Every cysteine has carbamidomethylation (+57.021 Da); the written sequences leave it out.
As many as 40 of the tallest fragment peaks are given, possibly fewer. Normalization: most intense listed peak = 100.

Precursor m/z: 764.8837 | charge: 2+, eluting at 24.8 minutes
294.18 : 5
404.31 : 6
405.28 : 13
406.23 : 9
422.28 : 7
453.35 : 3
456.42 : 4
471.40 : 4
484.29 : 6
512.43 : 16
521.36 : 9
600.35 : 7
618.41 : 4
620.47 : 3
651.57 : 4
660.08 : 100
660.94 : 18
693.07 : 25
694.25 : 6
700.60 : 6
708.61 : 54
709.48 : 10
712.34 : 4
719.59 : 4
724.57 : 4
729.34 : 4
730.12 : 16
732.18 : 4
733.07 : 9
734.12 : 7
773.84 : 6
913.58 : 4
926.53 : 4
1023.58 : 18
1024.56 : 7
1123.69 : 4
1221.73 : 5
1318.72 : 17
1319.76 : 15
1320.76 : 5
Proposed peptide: LPPPTPPGPPGDACR
Confidence: 0.99
Elemental formula: C67H105N19O20S | Calculated mass: 1527.7504 Da | Bonds covered: 9 of 14 | Source protein: Protein lin-37 homolog (LIN37, Q96GY3) | Residues: 163-177 | Order not fixed by the main ion series: G8-G11, A13-R15
Peak identities:
y3 406.23
y4 521.36
y9 926.53
y10 1023.58
y10 2+ 512.43
y12 1221.73
y13 1318.72
y13 2+ 660.08
y14 2+ 708.61
b4 405.28
b7 700.60
b12 1123.69
y10 13C 1024.56
y13 13C 1319.76

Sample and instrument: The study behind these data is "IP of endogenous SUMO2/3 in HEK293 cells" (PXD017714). Sample: Homo sapiens. The sample: strain: HEK293 Flp-In T-REx; material: cells; genotype: tetracycline-inducible BirA*-glucocorticoid receptor (wild type GR); treatment: vehicle (ethanol); time: 2 h; temperature: 37 °C (no heat shock); extract: SUMO2/3 immunoprecipitation. Protease: trypsin. Tandem mass spectra were obtained on LTQ Orbitrap Elite by means of CID fragmentation. Fragment tolerance: 0.5 m/z.